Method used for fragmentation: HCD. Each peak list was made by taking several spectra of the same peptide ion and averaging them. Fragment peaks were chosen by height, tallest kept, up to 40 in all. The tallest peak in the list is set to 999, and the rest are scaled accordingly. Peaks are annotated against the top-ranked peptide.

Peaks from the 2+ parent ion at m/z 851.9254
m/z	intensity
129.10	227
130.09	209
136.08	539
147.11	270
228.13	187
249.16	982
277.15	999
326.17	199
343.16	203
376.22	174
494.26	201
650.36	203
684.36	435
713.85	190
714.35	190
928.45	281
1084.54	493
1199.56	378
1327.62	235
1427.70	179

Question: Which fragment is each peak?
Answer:
- y1-H2O, 129.10
- y1-NH3, 130.09
- imm Y, 136.08
- y1, 147.11
- internal VQ, 228.13
- a2, 249.16
- b2, 277.15
- internal VQD, 343.16
- b3, 376.22
- y4, 494.26
- y5, 650.36
- y12(2+), 713.85
- b12(2+), 714.35
- y7, 928.45
- y9, 1084.54
- y10, 1199.56
- y11, 1327.62
- b12, 1427.70

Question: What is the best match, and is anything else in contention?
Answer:
1. LYVQDGVYDRFAEK, 99%

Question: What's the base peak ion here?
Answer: The peak at m/z 277.15 is assigned to b2, which represents the first 2 residues (LY), charge 1+.

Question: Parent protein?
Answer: Succinate-semialdehyde dehydrogenase [NADP(+)] GabD (gabD, P25526), residues 295 to 308.

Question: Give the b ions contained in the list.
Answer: b2, b3 and b12.

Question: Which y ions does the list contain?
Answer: y1, y4, y5, y7, y9, y10, y11 and y12.